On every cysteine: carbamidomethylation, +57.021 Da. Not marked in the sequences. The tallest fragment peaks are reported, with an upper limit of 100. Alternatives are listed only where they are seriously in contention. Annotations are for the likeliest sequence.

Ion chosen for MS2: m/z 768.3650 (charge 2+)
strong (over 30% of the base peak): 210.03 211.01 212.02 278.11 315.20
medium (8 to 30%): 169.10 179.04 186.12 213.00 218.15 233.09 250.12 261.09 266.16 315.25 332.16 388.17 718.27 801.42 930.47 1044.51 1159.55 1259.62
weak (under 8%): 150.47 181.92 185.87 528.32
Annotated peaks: y2 at 218.15; y3 at 315.20; y5 at 528.32; y7 at 801.42; y8 at 930.47; y9 at 1044.51; y10 at 1159.55; b2 at 278.11; b2-NH3 at 261.09; b6-NH3 at 718.27; a2 at 250.12; PA internal at 169.10; CLN internal at 388.17
Top hit: YNVDNECLNVPAK
Reliability: 0.99
PTMs: only the fixed ones | Calculated mass: 1534.7086 Da | Precursor mass error: +4.5 ppm | Matched intensity: 49% | Backbone bonds with an ion: 8 of 12 | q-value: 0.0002 | Precursor neutral mass: 1534.715 Da | Order not fixed by the main ion series: Y1-N2, C7-L8, N9-V10, A12-K13

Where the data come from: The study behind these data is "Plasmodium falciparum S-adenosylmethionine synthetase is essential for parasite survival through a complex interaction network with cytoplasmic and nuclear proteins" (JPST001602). Cleaved with trypsin. The fragmentation method was HCD.